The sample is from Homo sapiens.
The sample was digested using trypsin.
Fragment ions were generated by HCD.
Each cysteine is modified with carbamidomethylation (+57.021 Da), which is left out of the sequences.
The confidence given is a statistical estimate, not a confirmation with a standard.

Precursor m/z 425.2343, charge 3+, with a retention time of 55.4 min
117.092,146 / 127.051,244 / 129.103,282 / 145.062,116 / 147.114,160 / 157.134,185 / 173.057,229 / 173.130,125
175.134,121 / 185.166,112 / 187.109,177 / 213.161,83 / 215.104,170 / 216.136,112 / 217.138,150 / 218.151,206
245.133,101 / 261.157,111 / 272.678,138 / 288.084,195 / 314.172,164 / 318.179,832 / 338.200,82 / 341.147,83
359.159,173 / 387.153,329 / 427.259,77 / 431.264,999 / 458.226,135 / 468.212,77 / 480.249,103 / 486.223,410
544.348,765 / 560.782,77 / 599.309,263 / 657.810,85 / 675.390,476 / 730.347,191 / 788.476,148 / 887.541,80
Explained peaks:
147.114  y1
261.157  y2
318.179  y3
431.264  y4
216.136  y4²⁺
544.348  y5
272.678  y5²⁺
675.390  y6
338.200  y6²⁺
788.476  y7
887.541  y8
173.057  b2
288.084  b3
387.153  b4
486.223  b5
599.309  b6
730.347  b7
129.103  y1-H2O
468.212  b5-H2O
145.062  a2
359.159  a4
458.226  a5
185.166  int. VI-CO
187.109  int. DV-CO
213.161  int. VI
215.104  int. DV
217.138  int. IM-CO
245.133  int. IM
314.172  int. DVV
427.259  int. DVVI
Proposed peptide: GDDVVIMLLGNK - almost certain, 99%
Modified residues: none | Chemical formula: C55H96N14O18S | Calculated mass: 1272.6748 Da | Precursor mass error: +4.9 ppm | Cleavages seen: 10 of 11 | From protein: Ras-related protein Rab-41 (RAB41, Q5JT25) | Observed mass: 1272.681 Da | Residues the ladder does not order: G1-D2